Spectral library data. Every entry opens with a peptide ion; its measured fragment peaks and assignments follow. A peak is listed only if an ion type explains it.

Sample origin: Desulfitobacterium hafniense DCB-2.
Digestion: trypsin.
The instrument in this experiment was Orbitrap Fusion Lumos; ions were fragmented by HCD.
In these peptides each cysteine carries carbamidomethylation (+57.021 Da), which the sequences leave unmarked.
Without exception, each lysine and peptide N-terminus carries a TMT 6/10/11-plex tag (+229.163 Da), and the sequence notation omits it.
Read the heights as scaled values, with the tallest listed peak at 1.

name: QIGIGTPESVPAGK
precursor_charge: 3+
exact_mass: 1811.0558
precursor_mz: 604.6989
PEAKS
(141.104 0.102) = int(PA-CO)
(169.099 0.055) = int(PA)
(199.109 0.114) = int(TP)
(227.105 0.167) = int(PE)
(230.172 0.324) = whole tag
(296.127 0.403) = int(PES-H2O)
(301.200 0.148) = y4^2
(314.137 0.100) = int(PES)
(330.237 0.055) = a1
(358.232 0.204) = b1
(376.279 0.129) = y1
(433.301 0.380) = y2
(443.322 0.046) = a2
(471.317 0.113) = b2
(504.339 0.396) = y3
(528.339 0.300) = b3
(583.382 0.021) = y4-H2O
(601.393 1.000) = y4
(613.429 0.076) = a4
(641.424 0.239) = b4
(698.446 0.296) = b5
(771.499 0.141) = a6
(781.483 0.084) = b6-H2O
(787.494 0.021) = y6
(799.494 0.491) = b6
(1025.590 0.034) = b8
(1026.594 0.037) = b8+i
(1084.629 0.023) = a9
(1094.613 0.133) = b9-H2O
(1112.623 0.069) = b9
Estimated probability: 0.99

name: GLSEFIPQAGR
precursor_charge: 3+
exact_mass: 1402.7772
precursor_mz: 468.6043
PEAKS
(102.056 0.028) = imm E
(120.082 0.464) = imm F
(158.094 0.077) = y1-NH3
(175.120 0.119) = y1
(200.104 0.034) = int(QA)
(226.121 0.232) = int(PQ)
(230.172 0.086) = whole tag
(264.651 0.112) = y5^2
(287.195 0.061) = b1
(297.158 0.061) = int(PQA)
(303.180 0.161) = y3
(354.180 0.041) = int(PQAG)
(372.284 0.085) = a2
(400.279 0.092) = b2
(413.230 0.038) = y4-H2O
(414.213 0.074) = y4-NH3
(431.240 0.197) = y4
(487.313 0.193) = b3
(528.294 1.000) = y5
(588.361 0.216) = a4
(598.344 0.055) = b4-H2O
(616.356 0.973) = b4
(735.431 0.242) = a5
(763.426 0.438) = b5
Estimated probability: 0.99

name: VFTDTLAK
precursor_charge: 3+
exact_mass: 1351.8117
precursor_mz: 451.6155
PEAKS
(120.082 0.133) = imm F
(230.172 0.684) = whole tag
(301.246 0.140) = a1
(329.241 0.329) = b1
(376.279 0.575) = y1
(447.317 1.000) = y2
(476.311 0.232) = b2
(559.349 0.086) = b3-H2O
(560.402 0.120) = y3
(577.360 0.126) = b3
(692.387 0.786) = b4
(765.440 0.088) = a5
(775.425 0.162) = b5-H2O
(793.435 0.174) = b5
Estimated probability: 0.99

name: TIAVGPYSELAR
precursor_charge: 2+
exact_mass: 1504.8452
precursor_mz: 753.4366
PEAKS
(136.077 0.067) = imm Y
(155.083 0.080) = int(GP)
(158.094 0.166) = y1-NH3
(175.121 0.631) = y1
(185.130 0.059) = int(IA)
(217.084 0.076) = int(SE)
(229.132 0.170) = y2-NH3
(230.172 0.798) = whole tag
(233.131 0.217) = int(PY-CO)
(246.158 0.090) = y2
(261.126 0.088) = int(PY)
(303.226 0.337) = a1
(318.148 0.099) = int(GPY)
(330.148 0.117) = int(PYS-H2O)
(330.169 0.068) = int(SEL)
(331.221 0.770) = b1
(342.217 0.078) = y3-NH3
(348.159 0.094) = int(PYS)
(359.244 0.317) = y3
(405.181 0.066) = int(GPYS)
(416.311 0.211) = a2
(426.296 0.075) = b2-H2O
(444.307 0.579) = b2
(477.203 0.097) = int(PYSE)
(487.349 0.148) = a3
(488.288 0.065) = y4
(515.345 1.000) = b3
(575.321 0.070) = y5
(586.419 0.109) = a4
(614.414 0.615) = b4
(671.436 0.838) = b5
(818.412 0.076) = y7-NH3
(835.438 0.228) = y7
(875.434 0.177) = y8-NH3
(892.460 0.683) = y8
(903.559 0.080) = a7
(931.554 0.118) = b7
(991.529 0.380) = y9
(1000.576 0.081) = b8-H2O
(1018.586 0.103) = b8
(1062.567 0.679) = y10
(1119.635 0.062) = a9
(1147.630 0.216) = b9
(1175.652 0.513) = y11
Estimated probability: 0.99

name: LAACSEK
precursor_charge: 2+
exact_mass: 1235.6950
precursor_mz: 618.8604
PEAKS
(133.044 0.018) = imm C(cam)
(230.172 1.000) = whole tag
(303.115 0.013) = int(AAC)
(315.262 0.263) = a1
(343.258 0.313) = b1
(376.279 0.241) = y1
(386.300 0.072) = a2
(414.296 0.278) = b2
(457.338 0.041) = a3
(485.334 0.165) = b3
(505.324 0.079) = y2
(592.356 0.144) = y3
(609.856 0.022) = precursor-H2O^2
(645.366 0.114) = b4
(704.404 0.032) = a5
(714.387 0.013) = b5-H2O
(732.399 0.070) = b5
(735.364 0.015) = y4-NH3
(752.388 0.188) = y4
(823.426 0.224) = y5
(833.447 0.058) = a6
(843.431 0.014) = b6-H2O
(861.442 0.114) = b6
(876.453 0.014) = y6-H2O
(894.464 0.389) = y6
Estimated probability: 0.99